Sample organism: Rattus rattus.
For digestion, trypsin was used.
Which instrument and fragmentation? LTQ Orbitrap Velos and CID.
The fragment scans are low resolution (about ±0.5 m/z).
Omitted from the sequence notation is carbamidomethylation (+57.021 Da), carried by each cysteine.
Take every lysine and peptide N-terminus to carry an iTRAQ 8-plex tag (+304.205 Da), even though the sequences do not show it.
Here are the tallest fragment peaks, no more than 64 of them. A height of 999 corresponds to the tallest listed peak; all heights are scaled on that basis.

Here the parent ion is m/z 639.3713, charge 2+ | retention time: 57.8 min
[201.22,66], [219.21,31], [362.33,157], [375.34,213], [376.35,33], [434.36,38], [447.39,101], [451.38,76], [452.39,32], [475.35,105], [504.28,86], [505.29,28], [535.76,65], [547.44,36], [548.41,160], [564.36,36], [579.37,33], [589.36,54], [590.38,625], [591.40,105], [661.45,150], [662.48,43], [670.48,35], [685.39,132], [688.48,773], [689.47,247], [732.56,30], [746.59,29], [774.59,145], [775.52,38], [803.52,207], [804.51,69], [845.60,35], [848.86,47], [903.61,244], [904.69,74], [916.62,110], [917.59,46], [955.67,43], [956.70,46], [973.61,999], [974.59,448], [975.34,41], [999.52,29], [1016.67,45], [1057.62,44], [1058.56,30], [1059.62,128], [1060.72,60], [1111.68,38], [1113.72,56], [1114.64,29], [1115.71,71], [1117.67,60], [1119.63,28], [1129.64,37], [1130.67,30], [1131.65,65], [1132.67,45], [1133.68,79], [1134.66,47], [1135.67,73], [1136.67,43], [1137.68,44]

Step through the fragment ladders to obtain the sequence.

The neutral mass calculated from the precursor m/z 639.3713 and charge 2+ is 1276.728 Da.

y-ion series, C-terminus onward, starting at 19.018 (water plus a proton):
y ion 375.34: +356.32 = a stretch of undetermined residues
y ion 504.28: +128.94 = E
y ion 688.48: +184.20 = possibly A + L/I, or P + S
y ion 803.52: +115.04 = D
y ion 916.62: +113.10 = L/I
Last y ion to MH+: 361.12 = G with the terminal +304.21

The b-ion series, read from the N-terminus, with a start of 1.007 (one proton):
b1 362.33: +361.32 = G with the terminal +304.21
b2 475.35: +113.02 = L/I
b3 590.38: +115.03 = D
b4 661.45: +71.07 = A
b5 774.59: +113.14 = L/I
b6 903.61: +129.02 = E
b7 1016.67: +113.06 = L/I
Subtract the last b ion from the whole peptide (MH+, less water): 243.05 = possibly D + Q, or E + N, or G + W, or R + S

Combined: GLDALEL<243.05>. These steps give only the mass of each gap. L stands for leucine or isoleucine, which have the same mass.

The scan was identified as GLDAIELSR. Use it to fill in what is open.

SR weighs 243.133, for the gap of 243.05.
The whole peptide comes to 1276.729 Da, against 1276.728 measured.

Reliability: 0.99
Peak identities:
688.48 y6
590.38 b3
689.47 y6 13C
903.61 b6
375.34 y3
803.52 y7
362.33 b1
661.45 b4
774.59 b5
916.62 y8
591.40 b3 13C
475.35 b2
447.39 a2
504.28 y4
904.69 b6 13C
804.51 y7 13C
917.59 y8 13C
1016.67 b7
662.48 b4 13C
775.52 b5 13C
670.48 y6-H2O
376.35 y3 13C
746.59 a5
505.29 y4 13C